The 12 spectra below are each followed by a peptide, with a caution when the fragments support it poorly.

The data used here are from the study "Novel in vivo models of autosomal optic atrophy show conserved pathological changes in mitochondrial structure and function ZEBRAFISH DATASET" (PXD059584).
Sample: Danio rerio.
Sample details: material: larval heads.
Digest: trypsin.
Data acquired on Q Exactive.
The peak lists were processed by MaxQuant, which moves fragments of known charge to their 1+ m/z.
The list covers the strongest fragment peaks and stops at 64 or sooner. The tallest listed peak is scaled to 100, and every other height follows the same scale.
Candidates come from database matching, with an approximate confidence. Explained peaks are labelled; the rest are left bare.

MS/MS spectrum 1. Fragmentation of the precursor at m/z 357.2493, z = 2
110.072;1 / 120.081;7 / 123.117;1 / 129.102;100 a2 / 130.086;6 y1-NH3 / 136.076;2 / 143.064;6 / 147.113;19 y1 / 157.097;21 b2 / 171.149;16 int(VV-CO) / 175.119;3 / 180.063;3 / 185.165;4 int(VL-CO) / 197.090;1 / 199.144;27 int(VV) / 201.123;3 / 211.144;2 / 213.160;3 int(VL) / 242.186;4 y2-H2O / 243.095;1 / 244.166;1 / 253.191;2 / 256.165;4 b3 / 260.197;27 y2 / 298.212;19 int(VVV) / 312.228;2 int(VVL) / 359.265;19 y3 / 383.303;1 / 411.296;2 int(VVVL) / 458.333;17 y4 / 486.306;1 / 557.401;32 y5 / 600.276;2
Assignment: GVVVVLK
Estimated probability: 0.85

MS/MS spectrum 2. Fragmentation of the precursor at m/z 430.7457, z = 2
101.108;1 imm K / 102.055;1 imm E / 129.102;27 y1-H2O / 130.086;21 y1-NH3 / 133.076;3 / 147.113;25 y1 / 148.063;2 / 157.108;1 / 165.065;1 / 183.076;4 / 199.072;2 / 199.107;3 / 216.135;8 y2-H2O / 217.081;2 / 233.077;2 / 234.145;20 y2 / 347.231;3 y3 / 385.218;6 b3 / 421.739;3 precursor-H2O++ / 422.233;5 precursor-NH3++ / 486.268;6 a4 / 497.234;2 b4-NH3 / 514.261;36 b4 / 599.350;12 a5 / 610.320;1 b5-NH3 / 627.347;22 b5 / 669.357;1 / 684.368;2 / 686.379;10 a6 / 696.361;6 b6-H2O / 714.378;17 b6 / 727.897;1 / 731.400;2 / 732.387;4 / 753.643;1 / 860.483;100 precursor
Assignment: RVEELSK
Estimated probability: 0.60

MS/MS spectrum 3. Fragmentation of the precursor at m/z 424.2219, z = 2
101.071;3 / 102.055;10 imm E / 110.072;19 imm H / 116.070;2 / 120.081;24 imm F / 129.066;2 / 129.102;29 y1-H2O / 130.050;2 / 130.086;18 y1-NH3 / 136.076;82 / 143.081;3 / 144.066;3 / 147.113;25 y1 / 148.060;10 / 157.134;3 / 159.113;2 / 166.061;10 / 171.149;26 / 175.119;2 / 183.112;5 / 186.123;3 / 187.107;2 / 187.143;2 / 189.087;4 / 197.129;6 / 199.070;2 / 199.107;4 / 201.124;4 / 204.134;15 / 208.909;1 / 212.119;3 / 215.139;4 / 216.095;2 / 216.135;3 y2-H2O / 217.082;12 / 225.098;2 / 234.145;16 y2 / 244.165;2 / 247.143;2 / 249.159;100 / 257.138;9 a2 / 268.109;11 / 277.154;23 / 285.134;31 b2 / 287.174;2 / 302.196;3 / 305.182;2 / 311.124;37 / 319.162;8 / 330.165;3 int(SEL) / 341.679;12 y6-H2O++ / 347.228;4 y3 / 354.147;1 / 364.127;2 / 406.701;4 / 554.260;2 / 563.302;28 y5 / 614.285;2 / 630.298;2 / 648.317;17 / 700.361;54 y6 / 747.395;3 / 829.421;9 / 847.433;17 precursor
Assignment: FHSELSK
Estimated probability: 0.70

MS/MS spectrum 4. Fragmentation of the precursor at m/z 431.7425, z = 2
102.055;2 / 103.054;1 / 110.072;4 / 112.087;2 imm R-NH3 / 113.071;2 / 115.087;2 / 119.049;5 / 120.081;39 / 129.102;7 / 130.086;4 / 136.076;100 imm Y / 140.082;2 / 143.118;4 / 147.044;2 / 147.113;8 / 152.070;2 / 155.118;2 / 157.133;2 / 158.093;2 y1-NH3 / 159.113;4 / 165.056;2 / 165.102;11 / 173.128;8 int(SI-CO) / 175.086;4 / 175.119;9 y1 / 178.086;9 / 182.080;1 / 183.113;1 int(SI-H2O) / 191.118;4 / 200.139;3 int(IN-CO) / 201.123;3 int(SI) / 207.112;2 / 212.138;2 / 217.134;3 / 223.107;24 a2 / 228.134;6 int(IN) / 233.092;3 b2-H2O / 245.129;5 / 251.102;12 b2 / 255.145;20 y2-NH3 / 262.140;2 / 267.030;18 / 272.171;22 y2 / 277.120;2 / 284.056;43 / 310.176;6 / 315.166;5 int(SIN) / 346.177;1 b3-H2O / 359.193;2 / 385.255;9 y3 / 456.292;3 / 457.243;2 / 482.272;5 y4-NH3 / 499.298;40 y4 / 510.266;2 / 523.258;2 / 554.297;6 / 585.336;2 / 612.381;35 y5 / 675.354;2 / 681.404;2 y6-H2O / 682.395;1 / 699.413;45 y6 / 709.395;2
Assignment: YSINIPR
Estimated probability: 0.98

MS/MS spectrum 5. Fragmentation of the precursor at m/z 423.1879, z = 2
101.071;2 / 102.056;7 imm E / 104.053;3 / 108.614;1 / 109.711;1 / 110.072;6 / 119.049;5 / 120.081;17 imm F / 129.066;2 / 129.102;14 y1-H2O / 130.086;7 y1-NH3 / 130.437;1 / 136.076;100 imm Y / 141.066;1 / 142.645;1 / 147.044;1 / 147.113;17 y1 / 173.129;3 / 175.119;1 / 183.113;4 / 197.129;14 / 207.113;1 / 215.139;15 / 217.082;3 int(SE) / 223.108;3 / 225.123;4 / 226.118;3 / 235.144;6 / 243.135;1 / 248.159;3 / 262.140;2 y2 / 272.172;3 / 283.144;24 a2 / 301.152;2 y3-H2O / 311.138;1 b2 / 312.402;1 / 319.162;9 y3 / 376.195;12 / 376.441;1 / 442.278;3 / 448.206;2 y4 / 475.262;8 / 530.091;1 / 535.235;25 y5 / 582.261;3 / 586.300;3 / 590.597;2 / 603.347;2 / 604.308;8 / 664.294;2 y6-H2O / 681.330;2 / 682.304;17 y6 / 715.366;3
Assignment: YFSEGDK
Estimated probability: 0.95

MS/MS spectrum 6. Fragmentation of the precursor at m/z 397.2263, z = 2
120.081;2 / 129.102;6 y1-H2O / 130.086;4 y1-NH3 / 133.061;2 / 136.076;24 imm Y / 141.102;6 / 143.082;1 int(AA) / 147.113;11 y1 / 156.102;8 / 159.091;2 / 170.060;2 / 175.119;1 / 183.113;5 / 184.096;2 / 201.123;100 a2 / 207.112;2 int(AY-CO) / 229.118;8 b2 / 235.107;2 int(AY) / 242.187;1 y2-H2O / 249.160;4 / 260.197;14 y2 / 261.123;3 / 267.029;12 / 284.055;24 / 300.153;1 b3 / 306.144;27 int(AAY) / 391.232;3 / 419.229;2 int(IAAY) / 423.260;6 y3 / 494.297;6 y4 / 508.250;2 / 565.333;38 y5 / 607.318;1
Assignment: DIAAYIK
Estimated probability: 0.80

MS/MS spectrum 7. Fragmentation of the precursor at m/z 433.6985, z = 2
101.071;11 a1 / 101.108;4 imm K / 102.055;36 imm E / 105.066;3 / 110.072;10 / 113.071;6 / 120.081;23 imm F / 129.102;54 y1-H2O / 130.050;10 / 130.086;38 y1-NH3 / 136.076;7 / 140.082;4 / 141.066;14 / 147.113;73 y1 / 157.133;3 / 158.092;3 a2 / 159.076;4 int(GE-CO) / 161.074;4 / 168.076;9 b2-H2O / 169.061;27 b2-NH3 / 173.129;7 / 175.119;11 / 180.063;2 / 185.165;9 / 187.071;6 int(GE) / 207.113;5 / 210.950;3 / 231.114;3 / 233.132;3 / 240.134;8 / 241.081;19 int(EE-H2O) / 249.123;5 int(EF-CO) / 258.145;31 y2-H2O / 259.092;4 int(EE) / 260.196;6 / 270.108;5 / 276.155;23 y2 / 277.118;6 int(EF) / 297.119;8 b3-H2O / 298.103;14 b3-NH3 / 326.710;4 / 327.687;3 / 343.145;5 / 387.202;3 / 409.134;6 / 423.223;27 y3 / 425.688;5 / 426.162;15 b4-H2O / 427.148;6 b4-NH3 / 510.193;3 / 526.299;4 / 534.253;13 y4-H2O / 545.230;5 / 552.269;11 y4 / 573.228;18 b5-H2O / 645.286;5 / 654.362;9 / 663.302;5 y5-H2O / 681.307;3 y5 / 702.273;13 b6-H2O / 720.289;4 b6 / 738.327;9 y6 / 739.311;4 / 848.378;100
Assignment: QGEEFEK
Estimated probability: 0.98

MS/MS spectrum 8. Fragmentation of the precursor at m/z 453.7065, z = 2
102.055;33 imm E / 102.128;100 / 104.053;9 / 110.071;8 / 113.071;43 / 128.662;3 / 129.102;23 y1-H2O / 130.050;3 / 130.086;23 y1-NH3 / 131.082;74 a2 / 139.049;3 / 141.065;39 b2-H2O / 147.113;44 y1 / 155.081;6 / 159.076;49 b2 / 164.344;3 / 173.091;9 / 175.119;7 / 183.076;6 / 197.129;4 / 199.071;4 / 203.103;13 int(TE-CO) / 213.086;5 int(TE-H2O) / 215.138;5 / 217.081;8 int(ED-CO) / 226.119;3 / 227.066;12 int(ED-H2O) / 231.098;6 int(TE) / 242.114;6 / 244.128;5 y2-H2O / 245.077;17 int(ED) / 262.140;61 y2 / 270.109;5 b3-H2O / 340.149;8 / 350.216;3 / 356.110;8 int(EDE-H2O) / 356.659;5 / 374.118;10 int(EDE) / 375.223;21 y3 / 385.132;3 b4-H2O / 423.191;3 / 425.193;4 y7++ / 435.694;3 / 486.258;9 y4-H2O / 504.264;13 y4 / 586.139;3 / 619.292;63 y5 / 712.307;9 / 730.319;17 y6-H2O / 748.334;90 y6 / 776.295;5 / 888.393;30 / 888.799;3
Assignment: GTEDELDK
Estimated probability: 0.99

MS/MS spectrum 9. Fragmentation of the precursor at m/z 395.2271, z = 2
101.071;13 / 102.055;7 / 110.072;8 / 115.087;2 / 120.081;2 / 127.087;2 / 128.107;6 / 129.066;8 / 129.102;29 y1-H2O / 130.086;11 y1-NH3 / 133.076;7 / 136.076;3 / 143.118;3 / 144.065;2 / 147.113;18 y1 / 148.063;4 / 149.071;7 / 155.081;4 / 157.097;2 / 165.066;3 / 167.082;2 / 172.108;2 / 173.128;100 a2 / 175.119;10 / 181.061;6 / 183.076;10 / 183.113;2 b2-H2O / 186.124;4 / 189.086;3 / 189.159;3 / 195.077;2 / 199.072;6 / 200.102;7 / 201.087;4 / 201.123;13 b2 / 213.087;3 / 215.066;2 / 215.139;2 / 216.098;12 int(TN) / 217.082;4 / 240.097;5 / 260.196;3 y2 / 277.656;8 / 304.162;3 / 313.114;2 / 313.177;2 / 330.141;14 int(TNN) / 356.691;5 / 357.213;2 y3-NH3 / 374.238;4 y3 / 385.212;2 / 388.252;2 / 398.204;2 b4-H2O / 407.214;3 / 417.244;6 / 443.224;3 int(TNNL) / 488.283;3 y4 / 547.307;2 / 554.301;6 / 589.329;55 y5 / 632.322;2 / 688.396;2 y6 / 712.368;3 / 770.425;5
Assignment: TVTNNLK
Estimated probability: 0.95

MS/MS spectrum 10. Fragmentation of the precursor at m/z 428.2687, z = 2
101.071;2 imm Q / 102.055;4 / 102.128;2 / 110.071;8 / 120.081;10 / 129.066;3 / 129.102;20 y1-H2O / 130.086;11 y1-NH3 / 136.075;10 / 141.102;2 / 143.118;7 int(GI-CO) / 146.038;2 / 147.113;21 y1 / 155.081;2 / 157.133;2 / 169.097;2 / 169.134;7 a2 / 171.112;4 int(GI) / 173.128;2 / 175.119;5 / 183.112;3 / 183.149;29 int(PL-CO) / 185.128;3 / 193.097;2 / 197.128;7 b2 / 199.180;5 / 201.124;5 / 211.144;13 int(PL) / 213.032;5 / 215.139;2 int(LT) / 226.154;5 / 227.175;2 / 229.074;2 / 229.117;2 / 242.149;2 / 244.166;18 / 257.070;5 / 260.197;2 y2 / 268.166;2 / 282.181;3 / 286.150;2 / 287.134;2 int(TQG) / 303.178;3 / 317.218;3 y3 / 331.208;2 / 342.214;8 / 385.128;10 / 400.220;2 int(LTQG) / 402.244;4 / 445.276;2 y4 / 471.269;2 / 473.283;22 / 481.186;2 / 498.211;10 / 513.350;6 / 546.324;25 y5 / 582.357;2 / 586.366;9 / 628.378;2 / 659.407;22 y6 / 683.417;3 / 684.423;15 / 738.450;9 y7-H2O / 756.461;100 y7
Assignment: VPLTQGIK
Estimated probability: 0.99

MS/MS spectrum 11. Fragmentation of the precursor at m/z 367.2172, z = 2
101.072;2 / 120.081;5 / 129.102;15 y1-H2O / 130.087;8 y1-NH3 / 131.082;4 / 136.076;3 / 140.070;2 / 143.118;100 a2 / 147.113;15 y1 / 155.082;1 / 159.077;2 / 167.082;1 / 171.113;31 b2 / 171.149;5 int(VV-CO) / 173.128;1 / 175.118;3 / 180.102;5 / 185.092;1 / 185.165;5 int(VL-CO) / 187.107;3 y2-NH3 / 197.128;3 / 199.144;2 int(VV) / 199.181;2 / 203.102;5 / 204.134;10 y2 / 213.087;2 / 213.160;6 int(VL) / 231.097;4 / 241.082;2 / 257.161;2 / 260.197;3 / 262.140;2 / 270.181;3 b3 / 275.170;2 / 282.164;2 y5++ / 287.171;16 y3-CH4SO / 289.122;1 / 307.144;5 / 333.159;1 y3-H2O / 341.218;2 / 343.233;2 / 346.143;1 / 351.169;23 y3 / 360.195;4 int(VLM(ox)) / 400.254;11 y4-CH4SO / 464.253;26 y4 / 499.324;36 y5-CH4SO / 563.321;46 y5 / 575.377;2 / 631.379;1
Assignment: AVVLM(ox)GK
Estimated probability: 0.80

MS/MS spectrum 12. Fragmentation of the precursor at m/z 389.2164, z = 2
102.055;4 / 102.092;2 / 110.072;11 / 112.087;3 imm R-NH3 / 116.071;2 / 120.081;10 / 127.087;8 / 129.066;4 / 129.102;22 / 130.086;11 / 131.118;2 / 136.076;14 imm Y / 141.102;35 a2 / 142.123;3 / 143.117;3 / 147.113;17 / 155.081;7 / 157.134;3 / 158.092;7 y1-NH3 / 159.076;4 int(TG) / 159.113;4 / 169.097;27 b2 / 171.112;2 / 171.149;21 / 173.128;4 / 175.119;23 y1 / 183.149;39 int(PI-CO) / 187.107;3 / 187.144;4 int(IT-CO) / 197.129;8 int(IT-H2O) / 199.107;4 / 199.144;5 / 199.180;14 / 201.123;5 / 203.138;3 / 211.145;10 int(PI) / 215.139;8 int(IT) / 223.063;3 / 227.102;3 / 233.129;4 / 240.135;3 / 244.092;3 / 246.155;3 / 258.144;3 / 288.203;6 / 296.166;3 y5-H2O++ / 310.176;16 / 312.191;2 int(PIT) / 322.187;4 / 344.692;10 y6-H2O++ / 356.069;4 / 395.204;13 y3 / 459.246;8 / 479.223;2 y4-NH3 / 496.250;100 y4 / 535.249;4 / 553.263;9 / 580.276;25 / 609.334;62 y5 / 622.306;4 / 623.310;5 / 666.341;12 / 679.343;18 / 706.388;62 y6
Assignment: APITGYR
Estimated probability: 0.85